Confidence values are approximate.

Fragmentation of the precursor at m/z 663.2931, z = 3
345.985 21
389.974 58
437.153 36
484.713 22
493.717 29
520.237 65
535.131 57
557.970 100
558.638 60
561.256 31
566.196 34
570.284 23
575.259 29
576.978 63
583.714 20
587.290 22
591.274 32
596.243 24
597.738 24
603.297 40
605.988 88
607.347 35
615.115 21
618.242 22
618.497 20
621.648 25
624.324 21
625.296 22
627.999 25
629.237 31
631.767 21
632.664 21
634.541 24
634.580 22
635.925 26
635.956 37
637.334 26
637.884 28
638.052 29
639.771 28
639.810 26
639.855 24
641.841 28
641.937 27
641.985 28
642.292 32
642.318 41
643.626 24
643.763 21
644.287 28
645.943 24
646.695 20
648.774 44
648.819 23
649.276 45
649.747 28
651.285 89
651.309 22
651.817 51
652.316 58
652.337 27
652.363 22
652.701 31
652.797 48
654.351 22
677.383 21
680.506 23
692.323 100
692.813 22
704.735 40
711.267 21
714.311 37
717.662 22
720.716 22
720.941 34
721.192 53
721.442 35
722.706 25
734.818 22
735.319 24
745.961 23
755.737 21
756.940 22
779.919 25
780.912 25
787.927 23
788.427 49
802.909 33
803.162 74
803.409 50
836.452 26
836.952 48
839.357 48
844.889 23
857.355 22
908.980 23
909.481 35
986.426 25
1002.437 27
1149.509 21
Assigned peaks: 520.237 is y4; 591.274 is y5 +A; 692.323 is y6 +T; 839.357 is y7 +M[+15.9949]; 986.426 is y8 +F; 493.717 is y8(2+); 714.311 is y12(2+); 561.256 is b5; 1002.437 is b9; 1149.509 is b10 +F; 575.259 is b10(2+); 648.774 is b11(2+) +M[+15.9949]; 734.818 is b13(2+) +TA; 484.713 is y8-H2O(2+); 644.287 is b6-H2O; 857.355 is b8-NH3; 639.771 is b11-H2O(2+); 649.276 is b11(2+) 13C; 735.319 is b13(2+) 13C
Peptide: KESSETPDQFM[+15.9949]TADETR
Certainty: 90%
Modified residues: oxidation on M11
Calculated monoisotopic mass: 1986.8477 Da
Precursor error: +4.9 ppm
Explained intensity: 20%
Bond coverage: 6 of 16
Source protein: CD44 antigen (CD44, P16070)

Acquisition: The sample material stems from Homo sapiens. Sample conditions: material: CUSA fluid from tumor core; clinical group: recurrent glioblastoma; extract: <10 kDa filtrate, intact peptides (FASP); pooling: pooled across patients. The peptides were not produced by a protease digestion step. Analysis was carried out on LTQ Orbitrap Elite.